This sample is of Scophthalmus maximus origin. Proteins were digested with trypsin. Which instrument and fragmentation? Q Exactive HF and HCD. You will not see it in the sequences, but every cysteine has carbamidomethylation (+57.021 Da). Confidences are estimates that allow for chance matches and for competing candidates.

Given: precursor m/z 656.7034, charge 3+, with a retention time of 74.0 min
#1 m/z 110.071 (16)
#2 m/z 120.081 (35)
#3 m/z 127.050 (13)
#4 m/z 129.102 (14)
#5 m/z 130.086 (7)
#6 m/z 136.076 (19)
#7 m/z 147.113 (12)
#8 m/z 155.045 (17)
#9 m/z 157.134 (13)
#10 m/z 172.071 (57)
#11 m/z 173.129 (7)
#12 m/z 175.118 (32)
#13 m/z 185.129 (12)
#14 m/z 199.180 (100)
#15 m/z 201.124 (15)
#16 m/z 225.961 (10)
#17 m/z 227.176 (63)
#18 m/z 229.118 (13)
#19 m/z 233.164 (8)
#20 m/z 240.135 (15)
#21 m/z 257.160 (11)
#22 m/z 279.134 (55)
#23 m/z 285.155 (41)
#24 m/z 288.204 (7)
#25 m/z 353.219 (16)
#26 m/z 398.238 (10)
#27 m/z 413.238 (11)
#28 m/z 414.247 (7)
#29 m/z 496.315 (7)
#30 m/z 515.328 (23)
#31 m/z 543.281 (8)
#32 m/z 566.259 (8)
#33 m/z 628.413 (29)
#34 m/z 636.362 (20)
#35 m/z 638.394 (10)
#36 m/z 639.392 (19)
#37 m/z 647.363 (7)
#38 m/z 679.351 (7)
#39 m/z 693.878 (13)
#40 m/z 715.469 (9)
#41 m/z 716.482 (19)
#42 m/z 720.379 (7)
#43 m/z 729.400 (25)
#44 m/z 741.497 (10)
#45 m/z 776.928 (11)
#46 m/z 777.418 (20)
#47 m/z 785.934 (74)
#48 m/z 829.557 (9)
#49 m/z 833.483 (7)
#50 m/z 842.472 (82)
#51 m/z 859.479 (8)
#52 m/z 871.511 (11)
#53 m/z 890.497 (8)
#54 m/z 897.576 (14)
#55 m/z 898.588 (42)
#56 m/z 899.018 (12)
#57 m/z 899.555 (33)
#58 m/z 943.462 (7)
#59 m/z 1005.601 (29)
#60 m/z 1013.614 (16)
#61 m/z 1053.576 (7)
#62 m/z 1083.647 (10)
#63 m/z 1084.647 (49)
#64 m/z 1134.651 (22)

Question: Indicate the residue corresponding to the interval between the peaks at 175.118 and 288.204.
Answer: Measured gap 113.086 versus residue mass 113.084: a match to leucine or isoleucine (L/I).

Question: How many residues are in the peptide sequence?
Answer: Residue count: 17.

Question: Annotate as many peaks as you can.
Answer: y1 at 175.118, y2 at 288.204, y4 at 515.328, y5 at 628.413, y6 at 741.497, y8 at 1005.601, y9 at 1134.651, y10^2 at 636.362, y11^2 at 693.878, y12^2 at 729.400, y13^2 at 785.934, y14^2 at 842.472, y15^2 at 899.018, b2 at 172.071, b3 at 285.155, b4 at 398.238, y12-H2O^2 at 720.379, y13-H2O^2 at 776.928, y13-NH3^2 at 777.418, y15-NH3^2 at 890.497, b2-NH3 at 155.045, a3 at 257.160, internal LA-CO at 157.134, internal LA at 185.129, internal II-CO at 199.180, internal II at 227.176, internal ILAD at 413.238, immonium H at 110.071, immonium Y at 136.076

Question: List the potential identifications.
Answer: GNIILADHEYTILNLLR [0.99]